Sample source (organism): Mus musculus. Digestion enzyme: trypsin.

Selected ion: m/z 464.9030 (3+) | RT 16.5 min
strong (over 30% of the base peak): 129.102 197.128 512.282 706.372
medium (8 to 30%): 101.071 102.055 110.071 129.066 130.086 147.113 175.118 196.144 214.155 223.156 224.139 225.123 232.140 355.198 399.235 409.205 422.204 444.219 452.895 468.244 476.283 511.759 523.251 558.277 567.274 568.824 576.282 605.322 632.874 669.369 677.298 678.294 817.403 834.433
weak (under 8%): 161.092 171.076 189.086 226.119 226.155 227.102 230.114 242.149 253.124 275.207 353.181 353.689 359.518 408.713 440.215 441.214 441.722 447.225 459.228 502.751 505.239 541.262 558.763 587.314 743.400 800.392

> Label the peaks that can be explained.
  147.113 y1 +K
  275.207 y2 +K
  476.283 y4 +SN
  605.322 y5 +E
  706.372 y6 +T
  353.689 y6^2+
  834.433 y7 +Q
  468.244 y8^2+ +T
  511.759 y9^2+ +S
  576.282 y10^2+ +E
  242.149 b2 +QL
  129.102 y1-18
  130.086 y1-17
  587.314 y5-18
  817.403 y7-17
  408.713 y7-18^2+
  409.205 y7-17^2+
  502.751 y9-18^2+
  567.274 y10-18^2+
  224.139 b2-18
  225.123 b2-17
  353.181 b3-18
  440.215 b4-18
  541.262 b5-18
  101.071 a1
  214.155 a2
  459.228 prec-17^3+
  102.055 imm E

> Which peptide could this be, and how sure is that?
QLESTQTESNKK
Certainty: 99%

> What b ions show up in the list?
b2.

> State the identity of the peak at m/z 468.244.
m/z 468.244 is due to y8^2+, that is, the last 8 residues (TQTESNKK), charge 2+.

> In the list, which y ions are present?
y1, y2, y4, y5, y6, y7, y8, y9 and y10.

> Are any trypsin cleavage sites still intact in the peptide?
Uncut after K11; total 1.